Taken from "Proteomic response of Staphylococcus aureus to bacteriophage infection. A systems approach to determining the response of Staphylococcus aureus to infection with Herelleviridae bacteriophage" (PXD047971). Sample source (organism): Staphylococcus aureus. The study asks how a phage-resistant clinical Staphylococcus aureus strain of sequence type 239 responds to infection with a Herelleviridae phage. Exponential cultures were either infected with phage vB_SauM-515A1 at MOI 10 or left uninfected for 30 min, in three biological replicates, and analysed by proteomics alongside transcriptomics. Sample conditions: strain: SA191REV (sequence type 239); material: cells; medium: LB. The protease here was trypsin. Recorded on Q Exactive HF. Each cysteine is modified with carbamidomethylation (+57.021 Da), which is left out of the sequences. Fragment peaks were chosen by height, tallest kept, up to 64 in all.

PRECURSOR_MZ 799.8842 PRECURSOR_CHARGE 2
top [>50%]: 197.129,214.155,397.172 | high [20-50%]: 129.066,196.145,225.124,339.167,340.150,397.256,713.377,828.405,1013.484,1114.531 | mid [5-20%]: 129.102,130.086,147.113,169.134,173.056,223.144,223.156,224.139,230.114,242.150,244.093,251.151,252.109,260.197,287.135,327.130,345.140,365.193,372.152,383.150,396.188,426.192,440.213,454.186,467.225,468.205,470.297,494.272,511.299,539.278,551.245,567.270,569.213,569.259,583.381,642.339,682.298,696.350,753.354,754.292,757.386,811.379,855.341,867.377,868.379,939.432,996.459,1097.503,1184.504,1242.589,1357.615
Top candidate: QIDGATGQN[+0.9840]AMNHIK - 0.99
PTMs: deamidation on N9 | Calculated monoisotopic mass: 1597.7519 Da | Error: +1.2 ppm | Share of listed intensity explained: 74%
Interpreted peaks:
129.066	int(GA)
129.102	y1-H2O
130.086	y1-NH3
147.113	y1
173.056	int(DG)
214.155	a2
223.156	int(HI-CO)
224.139	b2-H2O
225.124	b2-NH3
230.114	int(GAT)
242.150	b2
244.093	int(QN[+0.9840])
251.151	int(HI)
252.109	int(NH)
260.197	y2
287.135	int(TGQ)
339.167	b3-H2O
340.150	b3-NH3
345.140	int(DGAT)
365.193	int(NHI)
372.152	int(GQN[+0.9840]A)
383.150	int(MNH)
396.188	b4-H2O
397.172	b4-NH3
397.256	y3
454.186	int(AMNH)
467.225	b5-H2O
468.205	b5-NH3
494.272	y4-NH3
511.299	y4
569.259	b6-NH3
642.339	y5
696.350	y6-NH3
713.377	y6
753.354	b8-H2O
811.379	y7-NH3
828.405	y7
868.379	b9-H2O
996.459	y9-NH3
1013.484	y9
1097.503	y10-NH3
1114.531	y10
1184.504	b12-H2O
1242.589	y12
1357.615	y13